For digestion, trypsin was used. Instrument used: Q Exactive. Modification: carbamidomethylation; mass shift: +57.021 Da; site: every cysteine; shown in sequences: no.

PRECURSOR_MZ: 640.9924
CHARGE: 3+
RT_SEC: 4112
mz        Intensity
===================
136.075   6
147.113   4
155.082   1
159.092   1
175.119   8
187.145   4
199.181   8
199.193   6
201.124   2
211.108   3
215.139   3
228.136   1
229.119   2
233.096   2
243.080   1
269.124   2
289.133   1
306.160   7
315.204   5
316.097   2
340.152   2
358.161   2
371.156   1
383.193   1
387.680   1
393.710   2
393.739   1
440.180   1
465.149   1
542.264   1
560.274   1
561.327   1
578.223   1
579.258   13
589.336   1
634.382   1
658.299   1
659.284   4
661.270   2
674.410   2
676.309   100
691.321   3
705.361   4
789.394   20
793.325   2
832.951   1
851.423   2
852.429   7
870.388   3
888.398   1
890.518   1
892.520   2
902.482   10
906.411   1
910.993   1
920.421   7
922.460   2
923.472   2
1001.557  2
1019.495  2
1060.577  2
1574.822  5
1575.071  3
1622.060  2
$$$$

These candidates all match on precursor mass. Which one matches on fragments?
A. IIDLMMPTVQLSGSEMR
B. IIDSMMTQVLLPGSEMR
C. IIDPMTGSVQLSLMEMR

B fits best. Matches among the b and y ions: 3 for A, 11 for B and 2 for C.

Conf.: very strong, 98%
What each peak is: {"175.119": "y1 +R", "306.160": "y2 +M", "579.258": "y5 +GSE", "676.309": "y6 +P", "789.394": "y7 +L", "902.482": "y8 +L", "1001.557": "y9 +V", "560.274": "b5", "691.321": "b6 +M", "920.421": "b8 +TQ", "1019.495": "b9 +V", "289.133": "y2-NH3", "658.299": "y6-H2O", "659.284": "y6-NH3", "542.264": "b5-H2O", "199.181": "a2", "155.082": "PG internal", "201.124": "ID-CO internal", "228.136": "QV internal", "229.119": "ID internal", "233.096": "MT internal", "371.156": "PGSE internal", "465.149": "DSMM internal"}